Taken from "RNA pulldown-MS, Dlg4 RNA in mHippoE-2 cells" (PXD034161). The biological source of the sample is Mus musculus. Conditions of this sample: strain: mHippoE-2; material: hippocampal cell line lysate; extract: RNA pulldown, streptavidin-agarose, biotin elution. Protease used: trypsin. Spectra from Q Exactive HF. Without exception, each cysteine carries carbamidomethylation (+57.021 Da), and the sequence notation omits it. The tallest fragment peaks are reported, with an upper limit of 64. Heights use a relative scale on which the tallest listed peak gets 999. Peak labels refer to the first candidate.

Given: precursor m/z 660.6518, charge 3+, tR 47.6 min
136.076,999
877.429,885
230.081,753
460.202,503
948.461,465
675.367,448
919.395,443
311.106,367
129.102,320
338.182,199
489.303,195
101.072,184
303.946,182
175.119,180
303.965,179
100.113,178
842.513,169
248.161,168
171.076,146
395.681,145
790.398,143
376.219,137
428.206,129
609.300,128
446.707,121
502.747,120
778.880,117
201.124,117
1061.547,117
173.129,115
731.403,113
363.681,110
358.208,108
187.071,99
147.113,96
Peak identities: imm. Q = 101.072; y1-H2O = 129.102; imm. Y = 136.076; y1 = 147.113; int GE = 187.071; y2 = 248.161; b2 = 311.106; y3-H2O = 358.208; y3 = 376.219; b6²⁺ = 395.681; b7²⁺ = 460.202; y4 = 489.303; y6 = 675.367; y14²⁺ = 778.880; y7 = 790.398; y8 = 877.429; b7 = 919.395; y9 = 948.461; y10 = 1061.547
Call: YM[+15.9949]LTHQELASDGEIQTK
Conf.: high, 99%
Alternative assignments: none
Mass error: +1.5 ppm; Explained intensity: 67%; Bond coverage: 12 of 16; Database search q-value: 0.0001; From protein: Kinesin-like protein KIF23 (Kif23, E9Q5G3); Organism: Mus musculus; Residues the ladder does not order: Y1-M2, T4-Q6, G12-E13